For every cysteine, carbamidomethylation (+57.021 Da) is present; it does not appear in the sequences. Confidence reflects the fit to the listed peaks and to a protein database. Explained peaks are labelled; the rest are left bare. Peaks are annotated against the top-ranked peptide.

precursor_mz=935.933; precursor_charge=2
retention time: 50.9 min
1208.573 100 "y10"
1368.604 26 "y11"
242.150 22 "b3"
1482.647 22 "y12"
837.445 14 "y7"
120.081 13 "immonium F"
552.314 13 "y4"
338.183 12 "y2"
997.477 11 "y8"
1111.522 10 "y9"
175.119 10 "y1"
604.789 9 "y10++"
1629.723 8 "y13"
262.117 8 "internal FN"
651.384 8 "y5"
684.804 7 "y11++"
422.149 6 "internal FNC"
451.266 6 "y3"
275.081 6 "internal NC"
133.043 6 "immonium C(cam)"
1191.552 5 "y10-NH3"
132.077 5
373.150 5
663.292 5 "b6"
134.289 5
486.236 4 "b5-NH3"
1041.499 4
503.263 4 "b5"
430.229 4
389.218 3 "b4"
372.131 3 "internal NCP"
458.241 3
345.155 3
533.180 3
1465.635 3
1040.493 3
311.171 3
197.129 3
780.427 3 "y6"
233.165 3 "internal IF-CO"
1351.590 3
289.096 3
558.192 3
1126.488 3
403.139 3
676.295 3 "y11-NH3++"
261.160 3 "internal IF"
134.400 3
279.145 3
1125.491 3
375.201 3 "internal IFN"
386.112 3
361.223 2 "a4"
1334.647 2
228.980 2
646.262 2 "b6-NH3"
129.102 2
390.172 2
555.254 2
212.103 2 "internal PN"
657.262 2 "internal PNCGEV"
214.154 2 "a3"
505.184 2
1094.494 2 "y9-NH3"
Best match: GAIFNCPNCGEVTIYR
P(correct): 99%
Modified residues: only the fixed ones; Molecular formula: C80H123N23O25S2; Calculated mass: 1869.8502 Da; Intensity explained: 82%; Bond coverage: 13 of 15; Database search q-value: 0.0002; Precursor neutral mass: 1869.851 Da; Order not shown by the fragments: G1-I3

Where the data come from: Recorded for this sample: organism: Metallosphaera javensis and Candidatus Micrarchaeota ARM-1; material: whole cells; treatment: co-culture with symbiont ARM-1. Digest: trypsin. Instrument: Orbitrap Exploris 480, HCD.